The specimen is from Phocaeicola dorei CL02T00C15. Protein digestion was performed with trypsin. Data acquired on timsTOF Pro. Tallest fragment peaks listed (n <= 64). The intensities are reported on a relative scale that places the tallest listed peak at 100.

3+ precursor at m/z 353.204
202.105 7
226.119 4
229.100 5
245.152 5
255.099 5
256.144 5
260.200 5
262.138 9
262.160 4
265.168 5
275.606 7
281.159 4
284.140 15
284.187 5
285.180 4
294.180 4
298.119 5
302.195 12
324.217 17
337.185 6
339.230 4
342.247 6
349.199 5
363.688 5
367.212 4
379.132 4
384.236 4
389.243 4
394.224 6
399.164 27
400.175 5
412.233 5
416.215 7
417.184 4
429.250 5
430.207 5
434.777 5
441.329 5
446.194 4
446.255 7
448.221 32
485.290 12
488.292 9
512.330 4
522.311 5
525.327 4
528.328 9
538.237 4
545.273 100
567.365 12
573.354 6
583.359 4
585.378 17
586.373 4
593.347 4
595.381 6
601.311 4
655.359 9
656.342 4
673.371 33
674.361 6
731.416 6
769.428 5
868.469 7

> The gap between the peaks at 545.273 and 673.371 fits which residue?
Subtraction gives 128.098, which matches the residue mass of lysine (K) (128.095).

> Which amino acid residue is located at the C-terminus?
Lysine, K.

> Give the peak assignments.
y2 = 262.14, y5^2+ = 337.19, KPW internal = 412.23, y7^2+ = 429.25, y3-H2O = 430.21, y3 = 448.22, y4 = 545.27, y5-H2O = 655.36, y5-NH3 = 656.34, y5 = 673.37, y6-NH3 = 769.43

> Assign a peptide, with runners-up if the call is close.
1. SIAIKPWDK 98%